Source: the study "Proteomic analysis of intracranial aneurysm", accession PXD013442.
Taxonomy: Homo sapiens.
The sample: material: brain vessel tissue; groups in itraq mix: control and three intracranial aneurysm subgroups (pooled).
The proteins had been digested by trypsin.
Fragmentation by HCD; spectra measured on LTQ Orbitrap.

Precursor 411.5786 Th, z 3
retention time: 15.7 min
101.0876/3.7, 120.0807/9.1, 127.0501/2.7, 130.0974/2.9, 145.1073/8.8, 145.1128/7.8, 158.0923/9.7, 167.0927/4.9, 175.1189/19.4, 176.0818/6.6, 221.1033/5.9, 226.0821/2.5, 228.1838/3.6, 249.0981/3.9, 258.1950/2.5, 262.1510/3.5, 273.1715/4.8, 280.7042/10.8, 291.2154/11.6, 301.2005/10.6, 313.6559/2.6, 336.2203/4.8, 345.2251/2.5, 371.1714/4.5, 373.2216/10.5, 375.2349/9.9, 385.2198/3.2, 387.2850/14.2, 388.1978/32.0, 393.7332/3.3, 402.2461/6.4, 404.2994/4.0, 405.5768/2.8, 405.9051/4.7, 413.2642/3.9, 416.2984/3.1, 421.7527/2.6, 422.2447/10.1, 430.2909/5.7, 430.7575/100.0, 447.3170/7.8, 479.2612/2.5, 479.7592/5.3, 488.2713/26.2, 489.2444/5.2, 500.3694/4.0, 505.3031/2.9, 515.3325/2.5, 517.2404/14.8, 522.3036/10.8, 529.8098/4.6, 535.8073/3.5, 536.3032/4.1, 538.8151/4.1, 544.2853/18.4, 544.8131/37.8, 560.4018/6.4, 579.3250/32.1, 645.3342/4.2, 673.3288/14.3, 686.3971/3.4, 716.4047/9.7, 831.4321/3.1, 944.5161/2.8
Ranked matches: {"(+144.10)-LDGNEIK(+144.10)R": "confident"}
Molecular formula: C47[13C]6H93N15[15N]2O16
Precursor mass error: +0.9 ppm
Cleavages seen: 7 of 7
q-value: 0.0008
Source protein: Fibromodulin (FMOD, Q06828)
Protein's organism: Homo sapiens
Peak annotations:
101.0876/3.7 [n/a], 120.0807/9.1 [n/a], 127.0501/2.7 [n/a], 130.0974/2.9 [n/a], 145.1073/8.8 [n/a], 145.1128/7.8 [n/a], 158.0923/9.7 [y1-NH3+], 167.0927/4.9 [n/a], 175.1189/19.4 [y1+], 176.0818/6.6 [n/a], 221.1033/5.9 [n/a], 226.0821/2.5 [n/a], 228.1838/3.6 [n/a], 249.0981/3.9 [n/a], 258.1950/2.5 [b1+], 262.1510/3.5 [n/a], 273.1715/4.8 [n/a], 280.7042/10.8 [y3++], 291.2154/11.6 [n/a], 301.2005/10.6 [n/a], 313.6559/2.6 [n/a], 336.2203/4.8 [y4-H2O++], 345.2251/2.5 [y4++], 371.1714/4.5 [n/a], 373.2216/10.5 [b2+], 375.2349/9.9 [n/a], 385.2198/3.2 [n/a], 387.2850/14.2 [n/a], 388.1978/32.0 [n/a], 393.7332/3.3 [y5-NH3++], 402.2461/6.4 [y5++], 404.2994/4.0 [n/a], 405.5768/2.8 [parent-H2O+++], 405.9051/4.7 [parent-NH3+++], 413.2642/3.9 [n/a], 416.2984/3.1 [n/a], 421.7527/2.6 [y6-H2O++], 422.2447/10.1 [y6-NH3++], 430.2909/5.7 [y2-NH3+], 430.7575/100.0 [y6++], 447.3170/7.8 [y2+], 479.2612/2.5 [y7-H2O++], 479.7592/5.3 [y7-NH3++], 488.2713/26.2 [y7++], 489.2444/5.2 [n/a], 500.3694/4.0 [n/a], 505.3031/2.9 [n/a], 515.3325/2.5 [int(EIK(+144.10))], 517.2404/14.8 [n/a], 522.3036/10.8 [n/a], 529.8098/4.6 [b7++], 535.8073/3.5 [n/a], 536.3032/4.1 [n/a], 538.8151/4.1 [n/a], 544.2853/18.4 [b4+], 544.8131/37.8 [n/a], 560.4018/6.4 [y3+], 579.3250/32.1 [n/a], 645.3342/4.2 [a5+], 673.3288/14.3 [b5+], 686.3971/3.4 [n/a], 716.4047/9.7 [n/a], 831.4321/3.1 [n/a], 944.5161/2.8 [n/a]